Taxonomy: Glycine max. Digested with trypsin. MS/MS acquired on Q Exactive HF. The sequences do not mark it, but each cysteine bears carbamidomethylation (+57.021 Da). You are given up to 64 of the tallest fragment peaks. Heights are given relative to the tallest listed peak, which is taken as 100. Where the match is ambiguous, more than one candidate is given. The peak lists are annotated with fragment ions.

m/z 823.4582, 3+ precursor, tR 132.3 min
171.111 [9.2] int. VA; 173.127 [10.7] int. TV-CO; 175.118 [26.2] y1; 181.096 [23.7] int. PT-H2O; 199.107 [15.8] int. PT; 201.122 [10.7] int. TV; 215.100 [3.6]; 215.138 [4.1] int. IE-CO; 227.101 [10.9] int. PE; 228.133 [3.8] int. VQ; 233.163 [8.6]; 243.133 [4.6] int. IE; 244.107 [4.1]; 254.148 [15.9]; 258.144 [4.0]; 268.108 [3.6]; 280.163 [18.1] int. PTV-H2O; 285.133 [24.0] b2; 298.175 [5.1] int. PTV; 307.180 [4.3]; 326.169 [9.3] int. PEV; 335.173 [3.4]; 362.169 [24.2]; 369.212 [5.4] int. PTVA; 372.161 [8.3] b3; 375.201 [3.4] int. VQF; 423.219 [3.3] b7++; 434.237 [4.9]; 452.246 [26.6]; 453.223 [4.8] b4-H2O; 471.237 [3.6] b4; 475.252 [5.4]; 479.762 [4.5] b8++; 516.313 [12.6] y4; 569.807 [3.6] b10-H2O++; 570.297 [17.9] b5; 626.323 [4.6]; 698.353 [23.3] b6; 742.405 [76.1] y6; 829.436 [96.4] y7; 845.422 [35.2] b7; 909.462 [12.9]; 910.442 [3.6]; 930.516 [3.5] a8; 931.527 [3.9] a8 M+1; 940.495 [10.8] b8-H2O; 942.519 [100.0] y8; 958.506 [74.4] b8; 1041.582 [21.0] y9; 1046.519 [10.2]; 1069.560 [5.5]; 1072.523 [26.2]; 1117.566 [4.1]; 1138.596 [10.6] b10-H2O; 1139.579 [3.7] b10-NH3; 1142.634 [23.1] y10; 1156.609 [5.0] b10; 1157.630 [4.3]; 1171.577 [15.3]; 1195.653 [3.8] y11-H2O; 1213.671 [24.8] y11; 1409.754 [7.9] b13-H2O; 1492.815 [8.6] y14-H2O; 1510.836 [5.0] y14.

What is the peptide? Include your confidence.
1. FHSVVQFLPTVATVLSPEVIER (99%)

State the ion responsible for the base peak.
Assignment for m/z 942.519: y8, i.e. the last 8 residues (LSPEVIER), charge 1+.

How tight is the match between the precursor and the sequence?
Error +2.1 ppm vs. calculated m/z 823.4564.

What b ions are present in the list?
b2, b3, b4, b5, b6, b7, b8 and b10.

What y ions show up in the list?
y1, y4, y6, y7, y8, y9, y10, y11 and y14.